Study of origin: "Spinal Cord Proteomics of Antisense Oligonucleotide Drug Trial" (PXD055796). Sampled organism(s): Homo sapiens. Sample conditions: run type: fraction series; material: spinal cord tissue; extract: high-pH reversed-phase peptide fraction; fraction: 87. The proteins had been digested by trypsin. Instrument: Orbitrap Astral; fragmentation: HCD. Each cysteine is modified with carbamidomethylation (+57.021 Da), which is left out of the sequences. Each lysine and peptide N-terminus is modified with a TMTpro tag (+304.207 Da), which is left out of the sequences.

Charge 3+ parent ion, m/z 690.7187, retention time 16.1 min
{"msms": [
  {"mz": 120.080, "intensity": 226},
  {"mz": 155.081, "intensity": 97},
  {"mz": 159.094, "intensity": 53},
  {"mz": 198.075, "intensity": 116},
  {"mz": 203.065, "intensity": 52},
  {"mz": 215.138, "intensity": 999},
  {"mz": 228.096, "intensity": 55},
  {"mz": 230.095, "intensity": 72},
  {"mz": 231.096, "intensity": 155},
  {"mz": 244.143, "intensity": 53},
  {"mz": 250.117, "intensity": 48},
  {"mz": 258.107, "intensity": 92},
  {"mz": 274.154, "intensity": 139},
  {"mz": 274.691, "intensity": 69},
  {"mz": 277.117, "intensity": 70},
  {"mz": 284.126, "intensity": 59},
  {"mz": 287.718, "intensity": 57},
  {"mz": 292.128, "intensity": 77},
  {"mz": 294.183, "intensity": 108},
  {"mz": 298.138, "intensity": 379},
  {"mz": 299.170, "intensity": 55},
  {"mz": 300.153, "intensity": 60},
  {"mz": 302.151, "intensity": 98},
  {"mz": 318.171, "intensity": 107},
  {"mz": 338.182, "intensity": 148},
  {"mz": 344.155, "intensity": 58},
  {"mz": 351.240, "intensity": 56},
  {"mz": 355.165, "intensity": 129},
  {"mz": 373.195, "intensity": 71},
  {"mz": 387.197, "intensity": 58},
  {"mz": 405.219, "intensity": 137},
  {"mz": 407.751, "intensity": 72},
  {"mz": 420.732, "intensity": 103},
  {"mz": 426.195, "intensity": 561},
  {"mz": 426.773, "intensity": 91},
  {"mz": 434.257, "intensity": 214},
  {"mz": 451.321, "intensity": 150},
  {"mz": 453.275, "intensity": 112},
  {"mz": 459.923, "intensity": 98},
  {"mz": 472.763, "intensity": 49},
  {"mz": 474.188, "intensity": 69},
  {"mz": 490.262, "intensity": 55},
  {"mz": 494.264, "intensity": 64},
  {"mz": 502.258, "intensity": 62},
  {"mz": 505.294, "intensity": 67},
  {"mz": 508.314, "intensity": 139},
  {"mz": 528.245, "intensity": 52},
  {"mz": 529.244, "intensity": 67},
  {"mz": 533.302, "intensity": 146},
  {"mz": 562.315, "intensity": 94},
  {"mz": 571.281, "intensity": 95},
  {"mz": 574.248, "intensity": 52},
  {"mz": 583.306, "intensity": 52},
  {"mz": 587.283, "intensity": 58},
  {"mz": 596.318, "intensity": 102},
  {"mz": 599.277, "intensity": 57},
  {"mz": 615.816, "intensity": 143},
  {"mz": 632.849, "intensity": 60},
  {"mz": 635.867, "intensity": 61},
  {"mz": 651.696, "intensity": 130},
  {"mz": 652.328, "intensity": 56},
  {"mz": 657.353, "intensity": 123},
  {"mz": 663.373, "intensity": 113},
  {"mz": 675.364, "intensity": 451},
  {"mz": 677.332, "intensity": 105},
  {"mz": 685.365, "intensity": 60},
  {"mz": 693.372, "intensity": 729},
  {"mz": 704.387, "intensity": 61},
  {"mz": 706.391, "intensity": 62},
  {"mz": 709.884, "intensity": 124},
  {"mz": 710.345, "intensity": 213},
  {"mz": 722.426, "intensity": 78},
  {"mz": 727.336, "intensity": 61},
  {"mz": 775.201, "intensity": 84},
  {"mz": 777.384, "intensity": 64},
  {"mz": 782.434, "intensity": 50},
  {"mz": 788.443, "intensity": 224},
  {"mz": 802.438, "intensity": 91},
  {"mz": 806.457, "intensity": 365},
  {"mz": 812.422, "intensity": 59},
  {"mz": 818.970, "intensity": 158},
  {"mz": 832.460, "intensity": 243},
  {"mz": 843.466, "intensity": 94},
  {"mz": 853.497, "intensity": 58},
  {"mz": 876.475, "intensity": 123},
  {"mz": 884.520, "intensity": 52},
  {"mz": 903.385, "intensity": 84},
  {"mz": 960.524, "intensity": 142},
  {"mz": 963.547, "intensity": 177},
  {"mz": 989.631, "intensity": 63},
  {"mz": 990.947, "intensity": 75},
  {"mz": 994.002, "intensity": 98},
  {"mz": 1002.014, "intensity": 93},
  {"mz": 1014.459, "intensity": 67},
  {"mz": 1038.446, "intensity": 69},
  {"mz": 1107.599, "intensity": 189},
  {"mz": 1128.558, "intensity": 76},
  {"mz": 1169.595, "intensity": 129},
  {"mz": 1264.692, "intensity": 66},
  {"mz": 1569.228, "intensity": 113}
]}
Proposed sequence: EATSIPGFPAEGAIPLPV
Chance of being right: 90%
Other contenders: -
Chemical formula: C90[13C]7H153N19[15N]2O28
Monoisotopic mass: 2069.1369 Da
Precursor error: -1.3 ppm
Explained intensity: 41%
Backbone bonds with an ion: 7 of 17
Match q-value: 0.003
Protein's organism: Homo sapiens
Measured neutral mass: 2069.134 Da
Termini: one end was not made by the enzyme
Matched peaks: imm. F = 120.080 | y2 = 215.138 | internal-AEG = 258.107 | internal-PAE = 298.138 | internal-PGF = 302.151 | internal-PAEGA = 426.195 | b1 = 434.257 | b2 = 505.294 | internal-PGFPAE = 599.277 | b4-H2O = 675.364 | b4 = 693.372 | b5-H2O = 788.443 | b5 = 806.457 | b7 = 960.524 | y10 = 963.547 | b8 = 1107.599 | y13 = 1264.692